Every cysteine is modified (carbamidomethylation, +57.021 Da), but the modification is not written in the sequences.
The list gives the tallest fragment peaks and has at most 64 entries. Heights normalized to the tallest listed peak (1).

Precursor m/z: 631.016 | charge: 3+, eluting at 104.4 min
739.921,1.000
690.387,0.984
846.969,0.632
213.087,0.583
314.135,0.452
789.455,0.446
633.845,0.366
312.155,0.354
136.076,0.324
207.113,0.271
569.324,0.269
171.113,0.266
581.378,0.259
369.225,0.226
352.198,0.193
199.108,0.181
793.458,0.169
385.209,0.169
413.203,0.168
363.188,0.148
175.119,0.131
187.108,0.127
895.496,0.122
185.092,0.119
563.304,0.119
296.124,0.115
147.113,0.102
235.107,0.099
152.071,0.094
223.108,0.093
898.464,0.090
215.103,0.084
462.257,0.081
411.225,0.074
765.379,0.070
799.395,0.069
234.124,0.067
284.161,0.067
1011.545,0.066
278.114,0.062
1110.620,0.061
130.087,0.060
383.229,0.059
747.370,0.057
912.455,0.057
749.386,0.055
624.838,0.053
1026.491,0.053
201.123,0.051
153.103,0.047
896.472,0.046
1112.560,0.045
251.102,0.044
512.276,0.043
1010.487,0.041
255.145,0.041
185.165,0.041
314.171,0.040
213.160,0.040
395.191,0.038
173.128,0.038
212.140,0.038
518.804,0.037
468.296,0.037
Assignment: TPDVVLETSRPDIVPPR
Confidence: confident, 99%
Modifications: none
Intensity explained: 75%
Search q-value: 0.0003
Protein match: Probable coatomer subunit beta' (copb-2, Q20168)
Protein's organism: Caenorhabditis elegans
Neutral mass: 1890.026 Da
Residues the ladder does not order: S9-R10, P11-D12
Fragment ions: y1 (175.12); y3 (369.23); y4 (468.30); y5 (581.38); y7 (793.46); y9++ (518.80); y10++ (569.32); y11++ (633.85); y12++ (690.39); y13++ (739.92); y14++ (789.46); y15++ (846.97); y16++ (895.50); b2 (199.11); b3 (314.14); b4 (413.20); b5 (512.28); y2-NH3 (255.15); y3-NH3 (352.20); y11-H2O++ (624.84); b3-H2O (296.12); b4-H2O (395.19); a2 (171.11); a4 (385.21); internal-PD-CO (185.09); internal-VL-CO (185.17); internal-DV-CO (187.11); internal-PD (213.09); internal-VL (213.16); internal-DV (215.10); internal-PDV (312.16); internal-DVV (314.17); internal-PDVV (411.23)

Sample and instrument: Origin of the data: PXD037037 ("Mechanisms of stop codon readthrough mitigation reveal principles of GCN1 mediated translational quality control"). The study covers Caenorhabditis elegans and Homo sapiens. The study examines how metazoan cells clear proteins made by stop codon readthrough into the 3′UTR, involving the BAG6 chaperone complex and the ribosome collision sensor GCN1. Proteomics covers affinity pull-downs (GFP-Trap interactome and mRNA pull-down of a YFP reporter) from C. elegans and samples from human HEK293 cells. The digest was prepared with trypsin. The instrument was Q Exactive HF, and the fragmentation method was HCD.